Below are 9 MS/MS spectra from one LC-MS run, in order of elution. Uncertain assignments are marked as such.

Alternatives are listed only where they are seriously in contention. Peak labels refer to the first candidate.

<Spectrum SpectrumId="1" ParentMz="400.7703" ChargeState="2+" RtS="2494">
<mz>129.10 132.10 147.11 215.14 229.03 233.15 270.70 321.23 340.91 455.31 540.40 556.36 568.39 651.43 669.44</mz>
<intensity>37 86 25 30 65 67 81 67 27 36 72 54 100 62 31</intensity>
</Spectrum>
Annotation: 132.10 y1, 215.14 y2-H2O, 233.15 y2, 455.31 b4, 540.40 a5, 568.39 b5, 651.43 b6-H2O, 669.44 b6
Interpretation: KRGILTL
Confidence in the match: 0.60
Runners-up: KRVALTI (0.20); something unlisted (0.20)

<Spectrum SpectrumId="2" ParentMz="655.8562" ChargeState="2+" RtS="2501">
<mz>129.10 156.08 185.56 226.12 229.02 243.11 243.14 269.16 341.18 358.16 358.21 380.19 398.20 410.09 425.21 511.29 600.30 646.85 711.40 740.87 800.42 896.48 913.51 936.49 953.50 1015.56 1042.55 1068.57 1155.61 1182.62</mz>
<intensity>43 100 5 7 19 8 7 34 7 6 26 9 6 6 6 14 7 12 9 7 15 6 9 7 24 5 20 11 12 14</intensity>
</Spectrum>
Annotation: 156.08 y1, 226.12 b3-NH3, 243.14 b3, 269.16 y2, 380.19 y3-H2O, 398.20 y3, 511.29 y4, 646.85 p-H2O(2+), 800.42 b9, 896.48 b10-NH3, 913.51 b10, 1042.55 b11, 1068.57 y10, 1155.61 b12
Interpretation: GKGLSVGSNLELH
Confidence in the match: 0.90

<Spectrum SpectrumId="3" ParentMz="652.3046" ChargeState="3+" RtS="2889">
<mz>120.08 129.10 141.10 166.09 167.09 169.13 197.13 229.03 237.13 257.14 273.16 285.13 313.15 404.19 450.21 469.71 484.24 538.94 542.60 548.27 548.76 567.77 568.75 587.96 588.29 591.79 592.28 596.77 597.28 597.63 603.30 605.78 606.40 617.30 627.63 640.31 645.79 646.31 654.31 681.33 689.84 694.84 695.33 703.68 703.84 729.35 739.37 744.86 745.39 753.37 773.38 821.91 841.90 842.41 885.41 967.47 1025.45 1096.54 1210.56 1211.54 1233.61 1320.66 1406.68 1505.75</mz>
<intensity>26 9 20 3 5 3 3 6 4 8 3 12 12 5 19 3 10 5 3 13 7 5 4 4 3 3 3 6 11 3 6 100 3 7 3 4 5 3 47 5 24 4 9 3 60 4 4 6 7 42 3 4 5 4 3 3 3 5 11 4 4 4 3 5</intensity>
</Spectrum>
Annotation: none made
Interpretation: unassigned

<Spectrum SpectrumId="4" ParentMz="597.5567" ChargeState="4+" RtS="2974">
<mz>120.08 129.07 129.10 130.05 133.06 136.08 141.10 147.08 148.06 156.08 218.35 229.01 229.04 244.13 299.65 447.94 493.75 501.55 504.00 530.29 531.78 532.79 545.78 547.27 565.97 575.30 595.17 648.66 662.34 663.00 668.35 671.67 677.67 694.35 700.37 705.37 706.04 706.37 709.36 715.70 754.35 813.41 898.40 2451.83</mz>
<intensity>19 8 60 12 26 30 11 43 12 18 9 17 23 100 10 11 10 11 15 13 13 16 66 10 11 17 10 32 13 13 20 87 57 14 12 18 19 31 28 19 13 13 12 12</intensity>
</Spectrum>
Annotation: none made
Interpretation: no confident match

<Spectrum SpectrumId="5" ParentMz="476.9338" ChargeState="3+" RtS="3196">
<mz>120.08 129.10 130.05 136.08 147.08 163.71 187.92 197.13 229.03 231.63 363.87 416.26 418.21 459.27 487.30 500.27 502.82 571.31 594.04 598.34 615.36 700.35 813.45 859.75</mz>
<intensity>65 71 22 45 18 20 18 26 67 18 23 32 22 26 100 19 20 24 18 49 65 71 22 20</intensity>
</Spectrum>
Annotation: none made
Interpretation: no confident match
Part of the spectrum fits: KEIEAEIQALRQ [z=3] - 147.08 y1, 416.26 y3, 487.30 y4, 500.27 b4, 571.31 b5, 615.36 y5, 700.35 b6

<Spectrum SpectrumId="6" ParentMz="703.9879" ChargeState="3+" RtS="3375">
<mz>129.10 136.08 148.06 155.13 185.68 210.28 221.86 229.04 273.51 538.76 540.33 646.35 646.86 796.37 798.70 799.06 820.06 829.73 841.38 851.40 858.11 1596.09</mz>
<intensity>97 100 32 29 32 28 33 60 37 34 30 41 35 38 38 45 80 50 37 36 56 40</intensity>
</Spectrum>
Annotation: none made
Interpretation: none found

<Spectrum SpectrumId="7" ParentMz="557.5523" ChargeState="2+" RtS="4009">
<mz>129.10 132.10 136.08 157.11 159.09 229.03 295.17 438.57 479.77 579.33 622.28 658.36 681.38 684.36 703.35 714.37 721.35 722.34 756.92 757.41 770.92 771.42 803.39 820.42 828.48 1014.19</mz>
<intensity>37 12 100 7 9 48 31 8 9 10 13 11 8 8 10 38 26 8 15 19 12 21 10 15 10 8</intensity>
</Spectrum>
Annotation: none made
Interpretation: none found

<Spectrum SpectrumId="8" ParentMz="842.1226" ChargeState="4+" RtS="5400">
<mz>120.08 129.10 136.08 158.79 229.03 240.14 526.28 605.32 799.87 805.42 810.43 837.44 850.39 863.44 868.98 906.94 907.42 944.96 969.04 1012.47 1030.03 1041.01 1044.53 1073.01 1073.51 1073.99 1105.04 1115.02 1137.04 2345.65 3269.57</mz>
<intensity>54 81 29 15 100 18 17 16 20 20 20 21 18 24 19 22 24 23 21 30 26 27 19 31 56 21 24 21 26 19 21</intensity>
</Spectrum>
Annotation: none made
Interpretation: none found

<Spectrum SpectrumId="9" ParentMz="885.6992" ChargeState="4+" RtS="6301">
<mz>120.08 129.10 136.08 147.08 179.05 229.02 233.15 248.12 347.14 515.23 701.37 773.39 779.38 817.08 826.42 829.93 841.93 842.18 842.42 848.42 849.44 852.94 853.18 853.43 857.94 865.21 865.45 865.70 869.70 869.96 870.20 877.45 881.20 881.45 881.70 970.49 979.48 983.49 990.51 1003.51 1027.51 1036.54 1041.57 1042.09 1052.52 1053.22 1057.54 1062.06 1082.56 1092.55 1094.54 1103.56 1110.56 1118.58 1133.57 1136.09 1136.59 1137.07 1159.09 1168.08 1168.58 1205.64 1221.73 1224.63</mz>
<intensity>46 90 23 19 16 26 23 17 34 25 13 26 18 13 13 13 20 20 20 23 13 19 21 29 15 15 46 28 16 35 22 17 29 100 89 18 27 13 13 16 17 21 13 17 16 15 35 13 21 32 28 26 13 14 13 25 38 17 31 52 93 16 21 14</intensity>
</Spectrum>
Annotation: 120.08 imm F, 136.08 imm Y, 233.15 y2, 701.37 b6, 829.93 b15(2+), 848.42 b7, 869.70 p-CH4SO(4+), 869.96 p-CH4SO(4+) 13C, 870.20 p-CH4SO(4+) 13C2, 881.20 p-H2O(4+), 881.45 p-NH3(4+), 881.70 p-NH3(4+) 13C, 979.48 b8, 1057.54 b28(3+), 1082.56 b19(2+), 1092.55 b9, 1110.56 y20-H2O(2+), 1159.09 y21-H2O(2+), 1168.08 y21(2+), 1168.58 y21(2+) 13C, 1205.64 b10, 1224.63 y22(2+)
Interpretation: KLAMQEFMILPVGAESFRDAM(ox)RLGAEVYHTL
Confidence in the match: 0.90

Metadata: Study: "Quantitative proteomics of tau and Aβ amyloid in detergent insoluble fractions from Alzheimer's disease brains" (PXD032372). The sample was obtained from Homo sapiens. The digestion used Lys-N. MS instrument: Orbitrap Eclipse | fragmentation: HCD.